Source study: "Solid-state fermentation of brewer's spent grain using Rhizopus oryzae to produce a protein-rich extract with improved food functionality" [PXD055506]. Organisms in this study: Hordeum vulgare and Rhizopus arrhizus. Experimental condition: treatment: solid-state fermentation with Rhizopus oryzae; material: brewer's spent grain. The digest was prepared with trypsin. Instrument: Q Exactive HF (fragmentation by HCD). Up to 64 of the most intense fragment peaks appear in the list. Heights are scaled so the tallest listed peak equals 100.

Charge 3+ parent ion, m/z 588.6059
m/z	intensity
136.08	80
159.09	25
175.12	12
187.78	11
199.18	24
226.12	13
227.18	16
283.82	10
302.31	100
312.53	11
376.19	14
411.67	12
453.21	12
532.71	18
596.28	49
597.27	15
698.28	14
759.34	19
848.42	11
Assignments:
175.12,y(1) +R
376.19,y(3) +SN
596.28,y(5) +GY
759.34,y(6) +Y
227.18,b(2) +II
199.18,a(2)
136.08,imm(Y)
159.09,imm(W)
Candidates:
  IIAWYDNEYGYSNR	90%
Mods: none; Theoretical neutral mass: 1762.7951 Da; Precursor mass error: +0.4 ppm; Share of listed intensity explained: 51%; Source protein: Glyceraldehyde-3-phosphate dehydrogenase (G6F64_007414, A0A9P6X7G6); Location: 309-322; Stretches of unproven order: A3-E8, G10-Y11, S12-N13